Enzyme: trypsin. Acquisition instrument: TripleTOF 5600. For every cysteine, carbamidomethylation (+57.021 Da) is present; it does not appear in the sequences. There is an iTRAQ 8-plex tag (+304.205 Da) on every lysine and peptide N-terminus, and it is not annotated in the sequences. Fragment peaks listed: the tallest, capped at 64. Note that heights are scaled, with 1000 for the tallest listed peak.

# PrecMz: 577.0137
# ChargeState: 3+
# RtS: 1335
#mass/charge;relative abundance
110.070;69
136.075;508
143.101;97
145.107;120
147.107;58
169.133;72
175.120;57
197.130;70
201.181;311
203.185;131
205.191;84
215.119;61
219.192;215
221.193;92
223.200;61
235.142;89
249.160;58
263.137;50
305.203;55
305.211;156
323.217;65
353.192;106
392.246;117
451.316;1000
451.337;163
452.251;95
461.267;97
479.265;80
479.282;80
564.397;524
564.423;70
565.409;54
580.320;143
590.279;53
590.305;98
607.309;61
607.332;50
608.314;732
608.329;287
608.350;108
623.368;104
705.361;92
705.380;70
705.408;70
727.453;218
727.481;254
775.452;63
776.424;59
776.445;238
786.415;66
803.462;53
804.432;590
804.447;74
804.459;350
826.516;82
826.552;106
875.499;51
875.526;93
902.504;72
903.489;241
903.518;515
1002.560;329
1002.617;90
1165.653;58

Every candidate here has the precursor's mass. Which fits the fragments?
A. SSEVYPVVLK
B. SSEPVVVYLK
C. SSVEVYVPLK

(B)

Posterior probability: 99%
Explained peaks: 451.316 is y1 | 564.397 is y2 | 727.453 is y3 | 392.246 is b1 | 479.282 is b2 | 608.314 is b3 | 705.380 is b4 | 804.447 is b5 | 903.518 is b6 | 1002.560 is b7 | 1165.653 is b8 | 461.267 is b2-H2O | 590.305 is b3-H2O | 786.415 is b5-H2O | 580.320 is a3 | 776.445 is a5 | 169.133 is int(PV-CO) | 197.130 is int(PV) | 136.075 is immonium Y | 305.211 is whole tag